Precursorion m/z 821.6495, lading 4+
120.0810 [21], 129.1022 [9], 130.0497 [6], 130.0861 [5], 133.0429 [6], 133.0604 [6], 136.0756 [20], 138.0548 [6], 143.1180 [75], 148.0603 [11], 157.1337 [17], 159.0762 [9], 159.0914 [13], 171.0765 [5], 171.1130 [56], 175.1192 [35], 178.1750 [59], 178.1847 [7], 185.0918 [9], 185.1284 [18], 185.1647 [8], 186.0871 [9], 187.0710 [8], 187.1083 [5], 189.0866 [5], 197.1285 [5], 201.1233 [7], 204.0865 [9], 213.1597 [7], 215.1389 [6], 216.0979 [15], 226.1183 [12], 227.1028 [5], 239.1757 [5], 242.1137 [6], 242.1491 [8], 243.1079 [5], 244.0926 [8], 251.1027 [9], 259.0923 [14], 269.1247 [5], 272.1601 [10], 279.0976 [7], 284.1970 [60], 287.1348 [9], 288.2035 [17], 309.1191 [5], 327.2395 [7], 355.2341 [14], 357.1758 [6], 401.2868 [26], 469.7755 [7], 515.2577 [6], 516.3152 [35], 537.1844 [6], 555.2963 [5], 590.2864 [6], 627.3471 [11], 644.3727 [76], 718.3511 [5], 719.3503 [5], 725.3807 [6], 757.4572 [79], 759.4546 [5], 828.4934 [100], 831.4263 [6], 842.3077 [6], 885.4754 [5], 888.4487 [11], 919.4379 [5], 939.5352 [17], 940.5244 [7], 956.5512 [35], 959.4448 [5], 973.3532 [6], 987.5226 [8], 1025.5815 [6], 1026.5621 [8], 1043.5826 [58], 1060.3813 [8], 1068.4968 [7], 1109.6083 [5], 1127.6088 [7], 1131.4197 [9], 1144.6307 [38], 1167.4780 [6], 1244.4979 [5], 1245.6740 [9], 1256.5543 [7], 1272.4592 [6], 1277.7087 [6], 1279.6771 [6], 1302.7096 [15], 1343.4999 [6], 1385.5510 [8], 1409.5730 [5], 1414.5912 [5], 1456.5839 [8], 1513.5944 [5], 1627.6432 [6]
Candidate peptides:
* AVLASMDNENMHTPDIGGQGTTSQAIQDIIR, probability 99%
PTMs: none
Molecular formula: C135H223N41O50S2
Mass error: +2.4 ppm
Intensity explained: 65%
Bond coverage: 15 of 30
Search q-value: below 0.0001
Protein: Isocitrate dehydrogenase [NAD] subunit gamma 1, mitochondrial (Idh3g, P70404)
Protein positions: 351-381
Order not shown by the fragments: A1-V2, S5-Q19
Assignments:
143.1180  a_2
157.1337  internal-LA-CO
159.0762  internal-AS
171.0765  internal-TS-H2O
171.1130  b_2
175.1192  y_1
185.1284  internal-LA
185.1647  internal-VL-CO
186.0871  internal-GQ
189.0866  internal-TS
213.1597  internal-VL
216.0979  internal-SQ
242.1491  internal-IQ
243.1079  internal-GGQ
244.0926  internal-NE
269.1247  internal-QGT-H2O
272.1601  internal-LAS
284.1970  b_3
287.1348  internal-QGT
288.2035  y_2
327.2395  a_4
355.2341  b_4
357.1758  internal-IQD
401.2868  y_3
469.7755  y_8-H2O²⁺
516.3152  y_4
555.2963  b_6-H2O
627.3471  y_5-NH3
644.3727  y_5
757.4572  y_6
828.4934  y_7
956.5512  y_8
1025.5815  y_9-H2O
1026.5621  y_9-NH3
1043.5826  y_9
1127.6088  y_10-NH3
1144.6307  y_10
1245.6740  y_11
1302.7096  y_12

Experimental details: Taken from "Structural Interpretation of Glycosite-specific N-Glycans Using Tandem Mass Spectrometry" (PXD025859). Digestion: trypsin. MS/MS on Orbitrap Fusion Lumos, fragmentation by HCD.